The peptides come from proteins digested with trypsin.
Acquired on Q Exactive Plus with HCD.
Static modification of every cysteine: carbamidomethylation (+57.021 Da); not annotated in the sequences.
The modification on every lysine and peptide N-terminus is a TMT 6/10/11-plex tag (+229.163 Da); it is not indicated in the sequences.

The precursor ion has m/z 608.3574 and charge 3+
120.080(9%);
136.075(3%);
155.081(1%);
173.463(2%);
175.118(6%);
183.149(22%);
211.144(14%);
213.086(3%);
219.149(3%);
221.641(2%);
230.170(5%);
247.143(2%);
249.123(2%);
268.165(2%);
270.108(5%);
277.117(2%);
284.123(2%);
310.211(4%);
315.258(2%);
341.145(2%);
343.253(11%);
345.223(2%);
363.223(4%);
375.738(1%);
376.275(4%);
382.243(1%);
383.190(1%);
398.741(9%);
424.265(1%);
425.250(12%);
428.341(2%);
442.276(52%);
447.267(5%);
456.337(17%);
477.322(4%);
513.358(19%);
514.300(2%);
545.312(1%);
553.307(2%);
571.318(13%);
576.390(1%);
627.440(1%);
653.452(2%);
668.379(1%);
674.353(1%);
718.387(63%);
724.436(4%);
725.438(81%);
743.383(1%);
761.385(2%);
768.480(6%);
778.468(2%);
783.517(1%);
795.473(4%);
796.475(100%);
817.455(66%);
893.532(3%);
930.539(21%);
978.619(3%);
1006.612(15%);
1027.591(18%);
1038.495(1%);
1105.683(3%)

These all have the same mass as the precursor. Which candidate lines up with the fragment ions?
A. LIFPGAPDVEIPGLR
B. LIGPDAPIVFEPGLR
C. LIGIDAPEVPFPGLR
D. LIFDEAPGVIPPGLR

B. Matching the b and y ions to the spectrum gives 6 for A, 18 for B, 7 for C and 6 for D.

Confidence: very high
Matched peaks: [(120.080, "imm F"), (155.081, "int. GP"), (175.118, "y1+"), (183.149, "int. PI-CO"), (211.144, "int. PI"), (213.086, "int. PD"), (219.149, "int. VF-CO"), (221.641, "y4++"), (230.170, "whole tag"), (247.143, "int. VF"), (249.123, "int. FE-CO"), (268.165, "int. IGP"), (270.108, "int. GPD"), (277.117, "int. FE"), (284.123, "int. PDA"), (310.211, "int. PIV"), (315.258, "a1+"), (341.145, "int. GPDA"), (343.253, "b1+"), (345.223, "y3+"), (383.190, "int. IGPD"), (424.265, "y4-H2O+"), (425.250, "y4-NH3+"), (428.341, "a2+"), (442.276, "y4+"), (456.337, "b2+"), (513.358, "b3+"), (514.300, "y9++"), (553.307, "y5-H2O+"), (571.318, "y5+"), (718.387, "y6+"), (725.438, "b5+"), (768.480, "a6+"), (778.468, "b6-H2O+"), (796.475, "b6+"), (817.455, "y7+"), (893.532, "b7+"), (930.539, "y8+"), (978.619, "a8+"), (1006.612, "b8+"), (1027.591, "y9+"), (1105.683, "b9+")]